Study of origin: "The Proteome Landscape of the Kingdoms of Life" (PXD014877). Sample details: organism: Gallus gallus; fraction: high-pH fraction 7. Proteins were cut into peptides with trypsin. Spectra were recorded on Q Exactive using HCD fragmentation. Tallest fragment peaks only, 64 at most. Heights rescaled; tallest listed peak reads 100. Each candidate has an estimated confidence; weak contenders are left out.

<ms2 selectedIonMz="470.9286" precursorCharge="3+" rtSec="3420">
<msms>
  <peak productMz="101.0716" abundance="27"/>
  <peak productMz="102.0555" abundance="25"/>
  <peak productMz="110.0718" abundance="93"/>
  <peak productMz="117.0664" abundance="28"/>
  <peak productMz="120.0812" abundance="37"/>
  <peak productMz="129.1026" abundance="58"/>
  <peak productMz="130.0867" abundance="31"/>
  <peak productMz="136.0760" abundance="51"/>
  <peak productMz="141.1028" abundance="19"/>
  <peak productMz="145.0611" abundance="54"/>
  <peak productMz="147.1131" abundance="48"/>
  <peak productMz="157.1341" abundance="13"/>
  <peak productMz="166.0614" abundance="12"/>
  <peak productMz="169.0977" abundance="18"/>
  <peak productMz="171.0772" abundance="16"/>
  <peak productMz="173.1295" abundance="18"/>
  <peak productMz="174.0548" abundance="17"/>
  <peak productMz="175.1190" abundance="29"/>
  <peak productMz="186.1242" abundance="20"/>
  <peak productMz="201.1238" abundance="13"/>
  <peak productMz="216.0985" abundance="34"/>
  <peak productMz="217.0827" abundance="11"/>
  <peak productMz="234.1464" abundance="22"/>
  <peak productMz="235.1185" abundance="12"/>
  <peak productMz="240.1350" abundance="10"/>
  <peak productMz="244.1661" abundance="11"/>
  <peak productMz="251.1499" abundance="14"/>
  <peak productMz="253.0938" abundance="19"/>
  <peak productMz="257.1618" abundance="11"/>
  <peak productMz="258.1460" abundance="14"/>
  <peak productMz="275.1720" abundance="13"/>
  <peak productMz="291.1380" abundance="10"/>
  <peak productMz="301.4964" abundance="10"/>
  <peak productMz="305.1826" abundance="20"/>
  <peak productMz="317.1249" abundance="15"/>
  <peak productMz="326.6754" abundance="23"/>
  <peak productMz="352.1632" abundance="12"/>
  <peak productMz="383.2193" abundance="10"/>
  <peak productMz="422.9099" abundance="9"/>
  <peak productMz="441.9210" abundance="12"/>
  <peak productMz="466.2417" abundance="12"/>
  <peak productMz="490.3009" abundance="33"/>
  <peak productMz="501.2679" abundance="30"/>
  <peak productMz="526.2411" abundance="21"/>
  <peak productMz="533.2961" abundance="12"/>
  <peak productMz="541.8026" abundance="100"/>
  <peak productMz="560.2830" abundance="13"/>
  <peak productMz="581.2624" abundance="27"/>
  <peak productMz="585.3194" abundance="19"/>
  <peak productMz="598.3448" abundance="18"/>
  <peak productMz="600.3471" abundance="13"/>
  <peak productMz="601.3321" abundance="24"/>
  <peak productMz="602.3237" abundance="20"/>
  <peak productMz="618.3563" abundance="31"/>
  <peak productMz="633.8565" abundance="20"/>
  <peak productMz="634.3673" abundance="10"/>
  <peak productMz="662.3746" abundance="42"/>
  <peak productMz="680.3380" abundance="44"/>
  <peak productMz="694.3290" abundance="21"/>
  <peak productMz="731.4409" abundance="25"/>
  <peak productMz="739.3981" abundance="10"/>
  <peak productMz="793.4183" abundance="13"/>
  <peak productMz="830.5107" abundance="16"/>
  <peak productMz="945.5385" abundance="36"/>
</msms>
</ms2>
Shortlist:
1. SGAIHDVLQK[Carbamidomethyl]ASK (very likely, 90%)
Modified residues: carbamidomethylation on K10
Theoretical neutral mass: 1409.7627 Da
Error: +0.9 ppm
Organism: Gallus gallus
Precursor neutral mass: 1409.764 Da
Order not fixed by the main ion series: none
Fragment assignments:
- 147.1131: y1
- 234.1464: y2
- 305.1826: y3
- 490.3009: y4
- 618.3563: y5
- 731.4409: y6
- 830.5107: y7
- 945.5385: y8
- 541.8026: y9 2+
- 598.3448: y10 2+
- 422.9099: y11 3+
- 662.3746: y12 2+
- 441.9210: y12 3+
- 145.0611: b2
- 216.0985: b3
- 466.2417: b5
- 291.1380: b6 2+
- 680.3380: b7
- 793.4183: b8
- 129.1026: y1-H2O
- 130.0867: y1-NH3
- 600.3471: y5-H2O
- 601.3321: y5-NH3
- 117.0664: a2
- 251.1499: int(IH)
- 253.0938: int(HD)
- 257.1618: int(K[Carbamidomethyl]A)
- 352.1632: int(HDV)
- 101.0716: immonium Q
- 110.0718: immonium H